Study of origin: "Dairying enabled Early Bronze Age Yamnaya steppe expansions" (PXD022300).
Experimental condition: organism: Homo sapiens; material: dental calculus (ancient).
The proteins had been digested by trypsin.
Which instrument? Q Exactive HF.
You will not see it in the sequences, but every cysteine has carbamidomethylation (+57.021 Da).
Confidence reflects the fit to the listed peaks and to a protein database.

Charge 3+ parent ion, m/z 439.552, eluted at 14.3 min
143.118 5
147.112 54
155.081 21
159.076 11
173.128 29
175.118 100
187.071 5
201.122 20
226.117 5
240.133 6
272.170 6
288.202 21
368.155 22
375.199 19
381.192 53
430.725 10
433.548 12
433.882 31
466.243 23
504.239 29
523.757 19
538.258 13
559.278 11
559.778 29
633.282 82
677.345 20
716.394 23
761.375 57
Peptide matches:
* QAADAVKEEAER - secure, 99%
Modifications: none | Calculated monoisotopic mass: 1315.6368 Da | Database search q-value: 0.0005 | Observed mass: 1315.634 Da | Order taken from the database: Q1-A2, A10-E11
Explained peaks: internal AD-CO (159.076) | y1 (175.118) | internal AD (187.071) | b4-H2O (368.155) | y3 (375.199) | y6++ (381.192) | y7++ (430.725) | prec-H2O+++ (433.548) | y8++ (466.243) | y4 (504.239) | y9++ (523.757) | b6-H2O (538.258) | y10++ (559.278) | y5 (633.282) | y6 (761.375)